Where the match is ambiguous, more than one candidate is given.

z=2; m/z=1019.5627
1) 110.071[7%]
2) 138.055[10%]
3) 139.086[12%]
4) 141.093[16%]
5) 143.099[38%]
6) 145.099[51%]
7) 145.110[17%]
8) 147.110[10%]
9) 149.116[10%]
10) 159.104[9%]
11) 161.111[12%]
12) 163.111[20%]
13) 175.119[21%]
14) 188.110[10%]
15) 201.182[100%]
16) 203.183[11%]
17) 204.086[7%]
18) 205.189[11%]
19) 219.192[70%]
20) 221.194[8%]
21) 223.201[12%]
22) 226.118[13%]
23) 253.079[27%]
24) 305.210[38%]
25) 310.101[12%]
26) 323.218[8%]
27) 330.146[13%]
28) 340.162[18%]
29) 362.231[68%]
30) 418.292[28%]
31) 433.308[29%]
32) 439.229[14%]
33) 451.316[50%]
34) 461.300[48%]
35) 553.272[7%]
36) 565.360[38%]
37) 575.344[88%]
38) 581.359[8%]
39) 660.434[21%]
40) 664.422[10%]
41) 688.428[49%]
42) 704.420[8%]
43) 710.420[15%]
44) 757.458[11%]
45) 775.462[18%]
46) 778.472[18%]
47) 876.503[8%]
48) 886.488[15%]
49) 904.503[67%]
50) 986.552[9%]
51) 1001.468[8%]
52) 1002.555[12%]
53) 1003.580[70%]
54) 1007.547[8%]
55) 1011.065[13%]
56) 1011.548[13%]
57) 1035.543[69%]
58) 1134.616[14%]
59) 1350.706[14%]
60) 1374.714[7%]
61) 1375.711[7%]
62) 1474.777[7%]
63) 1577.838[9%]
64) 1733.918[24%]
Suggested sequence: (itraq8)-GVNISEMPQNVNK(itraq8) (very strong)
PTMs: an iTRAQ 8-plex tag on the N-terminus and an iTRAQ 8-plex tag on K13 | Monoisotopic mass: 2037.1138 Da | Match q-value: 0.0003 | Species: Penaeus vannamei
Marked peaks: y1 451.316 | y2 565.360 | y3 664.422 | y4 778.472 | y6 1003.580 | y7 1134.616 | y9 1350.706 | y11 1577.838 | b1 362.231 | b2 461.300 | b3 575.344 | b4 688.428 | b5 775.462 | b6 904.503 | b7 1035.543 | b10 1374.714 | y6-NH3 986.552 | b5-H2O 757.458 | b6-H2O 886.488 | a2 433.308 | a4 660.434 | a6 876.503 | a7 1007.547 | parent-NH3^2 1011.065 | PQ internal 226.118 | PQN internal 340.162 | PQNV internal 439.229 | PQNVN internal 553.272 | intact tag 305.210 | b10 iso1 1375.711

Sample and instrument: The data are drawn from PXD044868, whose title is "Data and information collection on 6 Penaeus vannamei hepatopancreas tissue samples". Organism of origin: Penaeus vannamei. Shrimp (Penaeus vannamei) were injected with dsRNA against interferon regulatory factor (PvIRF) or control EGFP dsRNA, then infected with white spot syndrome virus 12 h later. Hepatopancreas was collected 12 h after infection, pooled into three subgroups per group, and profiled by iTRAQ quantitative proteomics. Sample details: material: hepatopancreas; treatment: white spot syndrome virus infection; time: 12 h post infection. Protease for the digest: trypsin. MS instrument: Q Exactive HF.